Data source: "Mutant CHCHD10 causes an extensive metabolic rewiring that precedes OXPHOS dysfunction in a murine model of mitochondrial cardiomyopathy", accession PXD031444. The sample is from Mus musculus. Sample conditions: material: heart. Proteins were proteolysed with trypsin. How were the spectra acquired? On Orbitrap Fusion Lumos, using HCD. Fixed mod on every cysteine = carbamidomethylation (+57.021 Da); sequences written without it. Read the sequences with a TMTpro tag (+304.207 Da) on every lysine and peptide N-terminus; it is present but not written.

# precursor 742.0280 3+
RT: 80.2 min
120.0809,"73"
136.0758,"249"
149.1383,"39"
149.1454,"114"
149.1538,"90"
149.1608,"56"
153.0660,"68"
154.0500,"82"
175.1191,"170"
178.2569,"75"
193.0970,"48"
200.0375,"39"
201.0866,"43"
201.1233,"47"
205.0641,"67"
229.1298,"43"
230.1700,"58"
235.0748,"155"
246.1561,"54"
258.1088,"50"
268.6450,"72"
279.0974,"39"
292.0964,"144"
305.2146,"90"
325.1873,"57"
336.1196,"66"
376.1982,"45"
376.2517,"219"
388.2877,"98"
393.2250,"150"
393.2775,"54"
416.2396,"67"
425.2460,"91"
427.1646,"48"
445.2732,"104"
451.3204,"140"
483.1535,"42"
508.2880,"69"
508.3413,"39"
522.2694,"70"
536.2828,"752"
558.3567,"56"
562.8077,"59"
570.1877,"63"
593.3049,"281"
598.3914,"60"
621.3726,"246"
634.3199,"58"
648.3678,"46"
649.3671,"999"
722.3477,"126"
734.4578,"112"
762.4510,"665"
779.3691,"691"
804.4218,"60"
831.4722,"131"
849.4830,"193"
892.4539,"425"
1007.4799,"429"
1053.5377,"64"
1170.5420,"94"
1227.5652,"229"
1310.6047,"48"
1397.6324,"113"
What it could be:
- ACLISM[Oxidation]GYDLGEAEFAR picked at isotope +1 [90%]
Mods: oxidation on M6
Monoisotopic mass: 2222.0672 Da
Intensity explained: 80%
Matched peaks:
120.0809,"73" "imm(F)"
136.0758,"249" "imm(Y)"
149.1383,"39" "none"
149.1454,"114" "none"
149.1538,"90" "none"
149.1608,"56" "none"
153.0660,"68" "none"
154.0500,"82" "none"
175.1191,"170" "y1"
178.2569,"75" "none"
193.0970,"48" "none"
200.0375,"39" "none"
201.0866,"43" "internal EA"
201.1233,"47" "internal IS"
205.0641,"67" "internal M[Oxidation]G"
229.1298,"43" "y2-NH3"
230.1700,"58" "none"
235.0748,"155" "internal SM[Oxidation]"
246.1561,"54" "y2"
258.1088,"50" "internal GEA"
268.6450,"72" "none"
279.0974,"39" "internal YD"
292.0964,"144" "internal SM[Oxidation]G"
305.2146,"90" "cleaved tag"
325.1873,"57" "none"
336.1196,"66" "internal GYD"
376.1982,"45" "y3-NH3"
376.2517,"219" "b1"
388.2877,"98" "none"
393.2250,"150" "y3"
393.2775,"54" "none"
416.2396,"67" "none"
425.2460,"91" "none"
427.1646,"48" "none"
445.2732,"104" "none"
451.3204,"140" "none"
483.1535,"42" "internal M[Oxidation]GYD"
508.2880,"69" "a2"
508.3413,"39" "none"
522.2694,"70" "y4"
536.2828,"752" "b2"
558.3567,"56" "none"
562.8077,"59" "none"
570.1877,"63" "none"
593.3049,"281" "y5"
598.3914,"60" "none"
621.3726,"246" "a3"
634.3199,"58" "none"
648.3678,"46" "none"
649.3671,"999" "b3"
722.3477,"126" "y6"
734.4578,"112" "a4"
762.4510,"665" "b4"
779.3691,"691" "y7"
804.4218,"60" "none"
831.4722,"131" "b5-H2O"
849.4830,"193" "b5"
892.4539,"425" "y8"
1007.4799,"429" "y9"
1053.5377,"64" "b7"
1170.5420,"94" "y10"
1227.5652,"229" "y11"
1310.6047,"48" "y12-CH4SO"
1397.6324,"113" "y13-CH4SO"